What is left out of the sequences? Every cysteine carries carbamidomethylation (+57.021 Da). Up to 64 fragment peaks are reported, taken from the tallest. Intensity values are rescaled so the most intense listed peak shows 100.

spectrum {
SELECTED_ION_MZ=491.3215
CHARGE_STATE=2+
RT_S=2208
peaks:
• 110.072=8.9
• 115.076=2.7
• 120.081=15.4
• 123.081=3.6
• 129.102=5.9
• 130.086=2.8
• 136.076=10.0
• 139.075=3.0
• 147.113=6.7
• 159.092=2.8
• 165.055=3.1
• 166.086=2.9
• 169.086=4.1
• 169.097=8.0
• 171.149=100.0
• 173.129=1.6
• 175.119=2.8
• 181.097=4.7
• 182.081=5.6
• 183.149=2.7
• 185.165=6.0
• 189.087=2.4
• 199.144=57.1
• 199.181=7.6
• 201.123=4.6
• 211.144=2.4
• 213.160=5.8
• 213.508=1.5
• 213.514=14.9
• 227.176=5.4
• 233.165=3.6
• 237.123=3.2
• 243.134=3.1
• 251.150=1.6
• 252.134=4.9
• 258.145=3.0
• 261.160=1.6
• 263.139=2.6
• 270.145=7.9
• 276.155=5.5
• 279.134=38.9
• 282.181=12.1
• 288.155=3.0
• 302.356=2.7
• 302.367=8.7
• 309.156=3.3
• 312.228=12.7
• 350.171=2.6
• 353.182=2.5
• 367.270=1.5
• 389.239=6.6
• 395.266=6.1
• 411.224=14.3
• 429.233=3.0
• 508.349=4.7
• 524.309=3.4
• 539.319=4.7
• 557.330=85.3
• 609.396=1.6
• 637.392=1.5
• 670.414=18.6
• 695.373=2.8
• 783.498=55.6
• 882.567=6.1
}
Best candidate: VVLLPALEK
Certainty: confident, 99%
Mods: none
Calculated monoisotopic mass: 980.6270 Da
Precursor mass error: +1.5 ppm
Bond coverage: 7 of 8
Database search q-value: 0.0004
Protein's organism: Legionella pneumophila
Precursor neutral mass: 980.628 Da
Termini: one end was not made by the enzyme
Stretches of unproven order: P5-A6
Labelled peaks: y1 at 147.113; y2 at 276.155; y3 at 389.239; y5 at 557.330; y6 at 670.414; y7 at 783.498; y8 at 882.567; b2 at 199.144; b3 at 312.228; y1-H2O at 129.102; y1-NH3 at 130.086; y2-H2O at 258.145; y5-H2O at 539.319; a2 at 171.149; internal PA at 169.097; internal LP-CO at 183.149; internal VL-CO at 185.165; internal LL-CO at 199.181; internal LP at 211.144; internal VL at 213.160; internal LL at 227.176; internal LE at 243.134; internal LPA at 282.181; internal LLPA at 395.266; internal PALE at 411.224

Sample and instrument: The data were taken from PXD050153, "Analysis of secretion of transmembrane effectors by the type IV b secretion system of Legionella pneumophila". Species: Legionella pneumophila. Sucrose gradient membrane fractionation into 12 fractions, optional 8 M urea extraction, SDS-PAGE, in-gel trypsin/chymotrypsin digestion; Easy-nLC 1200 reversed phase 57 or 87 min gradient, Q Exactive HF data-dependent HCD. The proteins underwent trypsin digestion. Note that fragmentation was by HCD.